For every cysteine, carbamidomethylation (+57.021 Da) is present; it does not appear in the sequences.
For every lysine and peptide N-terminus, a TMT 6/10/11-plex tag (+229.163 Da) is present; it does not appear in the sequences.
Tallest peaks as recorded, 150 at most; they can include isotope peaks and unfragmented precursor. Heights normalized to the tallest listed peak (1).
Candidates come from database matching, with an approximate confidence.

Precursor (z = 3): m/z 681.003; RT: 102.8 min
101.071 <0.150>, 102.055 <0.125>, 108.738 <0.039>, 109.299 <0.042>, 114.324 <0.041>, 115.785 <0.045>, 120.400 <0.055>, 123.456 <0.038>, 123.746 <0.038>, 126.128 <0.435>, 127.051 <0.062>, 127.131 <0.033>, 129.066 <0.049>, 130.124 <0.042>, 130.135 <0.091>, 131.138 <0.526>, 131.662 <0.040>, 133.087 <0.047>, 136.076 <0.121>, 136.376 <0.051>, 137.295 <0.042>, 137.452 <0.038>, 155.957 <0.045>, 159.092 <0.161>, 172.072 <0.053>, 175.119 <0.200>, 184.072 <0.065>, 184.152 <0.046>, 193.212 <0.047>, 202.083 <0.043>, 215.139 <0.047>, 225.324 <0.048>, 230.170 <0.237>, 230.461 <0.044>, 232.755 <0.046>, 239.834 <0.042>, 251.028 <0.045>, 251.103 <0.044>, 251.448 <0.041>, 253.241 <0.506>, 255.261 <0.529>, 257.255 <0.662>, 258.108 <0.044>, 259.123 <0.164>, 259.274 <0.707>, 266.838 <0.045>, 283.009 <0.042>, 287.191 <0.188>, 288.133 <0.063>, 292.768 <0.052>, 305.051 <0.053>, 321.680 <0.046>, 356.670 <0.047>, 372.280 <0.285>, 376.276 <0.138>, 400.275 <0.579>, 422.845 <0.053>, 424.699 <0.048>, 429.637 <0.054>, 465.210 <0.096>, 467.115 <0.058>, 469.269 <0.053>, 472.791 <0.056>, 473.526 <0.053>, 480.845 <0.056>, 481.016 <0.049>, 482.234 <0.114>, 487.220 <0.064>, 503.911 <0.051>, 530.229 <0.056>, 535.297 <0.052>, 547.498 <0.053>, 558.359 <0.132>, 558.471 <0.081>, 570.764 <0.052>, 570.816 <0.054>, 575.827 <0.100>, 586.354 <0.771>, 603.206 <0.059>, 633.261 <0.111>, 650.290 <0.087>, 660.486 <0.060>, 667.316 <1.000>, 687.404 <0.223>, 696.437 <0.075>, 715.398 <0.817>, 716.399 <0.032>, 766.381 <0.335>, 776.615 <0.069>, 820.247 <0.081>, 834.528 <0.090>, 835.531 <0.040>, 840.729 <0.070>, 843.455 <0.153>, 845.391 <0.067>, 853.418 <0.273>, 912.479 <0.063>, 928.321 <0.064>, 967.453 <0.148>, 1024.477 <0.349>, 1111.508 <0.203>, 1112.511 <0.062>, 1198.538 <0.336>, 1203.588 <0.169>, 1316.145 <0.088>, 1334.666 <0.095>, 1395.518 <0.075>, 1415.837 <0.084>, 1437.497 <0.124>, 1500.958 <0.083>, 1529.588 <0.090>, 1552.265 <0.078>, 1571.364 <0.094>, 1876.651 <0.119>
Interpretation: GIWEQSSGNSVGQGSYR
Estimated confidence: 99%
Not ruled out: none
Mods: only the fixed ones; Elemental formula: C84[13C]4H134N25[15N]O30; Bond coverage: 13 of 16; From protein: H15 domain-containing protein (MGAL_10B093804, A0A8B6DHD7); Order taken from the database: G12-Q13, G14-Y16
Interpreted peaks:
mz,ion
175.119,y1
482.234,y4
667.316,y6
766.381,y7
853.418,y8
967.453,y9
1024.477,y10
1111.508,y11
1198.538,y12
287.191,b1
400.275,b2
586.354,b3
715.398,b4
843.455,b5
465.210,y4-17
650.290,y6-17
912.479,b6-18
372.280,a2
558.359,a3
687.404,a4
172.072,int(GN)
184.072,int(NS-18)
202.083,int(NS)
251.103,int(SY)
258.108,int(EQ)
101.071,immonium Q
102.055,immonium E
136.076,immonium Y
159.092,immonium W
230.170,intact tag
126.128,reporter ion
127.131,reporter ion
130.135,reporter ion
131.138,reporter ion
716.399,b4 M+1
1112.511,y11 M+1

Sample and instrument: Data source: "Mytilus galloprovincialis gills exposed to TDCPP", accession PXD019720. Origin (species): Mytilus galloprovincialis. Experimental condition: run type: fraction series; material: gills; mixed conditions: control, solvent control (acetone) and TDCPP 10 µg/L at 7 and 28 days; extract: high pH reversed-phase peptide fraction; fraction: fraction 4. The peptides come from proteins digested with trypsin. For these measurements the instrument was LTQ Orbitrap Elite.